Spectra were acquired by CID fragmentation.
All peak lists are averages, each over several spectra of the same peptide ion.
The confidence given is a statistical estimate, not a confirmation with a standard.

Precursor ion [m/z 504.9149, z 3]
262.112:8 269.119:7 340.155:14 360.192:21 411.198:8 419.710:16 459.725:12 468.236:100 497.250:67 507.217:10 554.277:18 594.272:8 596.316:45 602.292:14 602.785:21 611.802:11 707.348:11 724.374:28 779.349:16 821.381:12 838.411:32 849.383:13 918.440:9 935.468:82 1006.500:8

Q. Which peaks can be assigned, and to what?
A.
262.112 internal FN
340.155 internal PNQ
360.192 y3
411.198 y7-NH3++
419.710 y7++
459.725 y8-NH3++
468.236 y8++
497.250 y4
507.217 b5
554.277 y10++
596.316 y5
602.292 y11-H2O++
602.785 y11-NH3++
707.348 y6-NH3
724.374 y6
821.381 y7-NH3
838.411 y7
918.440 y8-NH3
935.468 y8
1006.500 y9

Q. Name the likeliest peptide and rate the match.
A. GSFNTAPNQVHANR 99%